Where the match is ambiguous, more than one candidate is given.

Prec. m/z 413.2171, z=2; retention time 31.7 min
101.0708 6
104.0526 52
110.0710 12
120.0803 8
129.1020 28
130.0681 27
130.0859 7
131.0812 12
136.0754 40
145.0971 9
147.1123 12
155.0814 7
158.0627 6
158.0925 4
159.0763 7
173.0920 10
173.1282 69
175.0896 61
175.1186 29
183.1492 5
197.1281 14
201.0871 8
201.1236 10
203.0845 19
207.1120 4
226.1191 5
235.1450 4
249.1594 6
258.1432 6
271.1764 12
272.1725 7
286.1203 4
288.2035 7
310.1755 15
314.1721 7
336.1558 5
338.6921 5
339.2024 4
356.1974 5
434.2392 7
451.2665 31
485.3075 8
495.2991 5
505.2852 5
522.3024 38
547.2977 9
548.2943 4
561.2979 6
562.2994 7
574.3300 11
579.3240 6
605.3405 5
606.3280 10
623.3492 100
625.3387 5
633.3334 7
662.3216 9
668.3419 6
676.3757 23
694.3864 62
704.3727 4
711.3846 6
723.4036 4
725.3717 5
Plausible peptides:
- MATAYIR	almost certain
Modified residues: none; Elemental formula: C36H60N10O10S; Theoretical neutral mass: 824.4215 Da; Precursor mass error: -2.2 ppm; Share of listed intensity explained: 57%; Cleavages seen: 6 of 6; Residues the ladder does not order: none
Ions assigned:
101.0708 6 ?
104.0526 52 imm. M
110.0710 12 ?
120.0803 8 ?
129.1020 28 ?
130.0681 27 ?
130.0859 7 ?
131.0812 12 ?
136.0754 40 imm. Y
145.0971 9 int. AT-CO
147.1123 12 ?
155.0814 7 int. AT-H2O
158.0627 6 ?
158.0925 4 y1-NH3+
159.0763 7 ?
173.0920 10 int. AT
173.1282 69 ?
175.0896 61 a2+
175.1186 29 y1+
183.1492 5 ?
197.1281 14 ?
201.0871 8 ?
201.1236 10 ?
203.0845 19 b2+
207.1120 4 ?
226.1191 5 ?
235.1450 4 ?
249.1594 6 ?
258.1432 6 ?
271.1764 12 y2-NH3+
272.1725 7 ?
286.1203 4 b3-H2O+
288.2035 7 y2+
310.1755 15 ?
314.1721 7 ?
336.1558 5 int. TAY
338.6921 5 y6-H2O++
339.2024 4 ?
356.1974 5 ?
434.2392 7 y3-NH3+
451.2665 31 y3+
485.3075 8 ?
495.2991 5 ?
505.2852 5 ?
522.3024 38 y4+
547.2977 9 ?
548.2943 4 ?
561.2979 6 ?
562.2994 7 ?
574.3300 11 ?
579.3240 6 ?
605.3405 5 y5-H2O+
606.3280 10 y5-NH3+
623.3492 100 y5+
625.3387 5 ?
633.3334 7 ?
662.3216 9 ?
668.3419 6 ?
676.3757 23 y6-H2O+
694.3864 62 y6+
704.3727 4 ?
711.3846 6 ?
723.4036 4 ?
725.3717 5 ?

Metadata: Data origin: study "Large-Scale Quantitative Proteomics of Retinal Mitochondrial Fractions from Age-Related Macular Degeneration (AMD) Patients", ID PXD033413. The specimen is from Homo sapiens. Enzymatic digestion was performed using trypsin. Run on Orbitrap Fusion Lumos.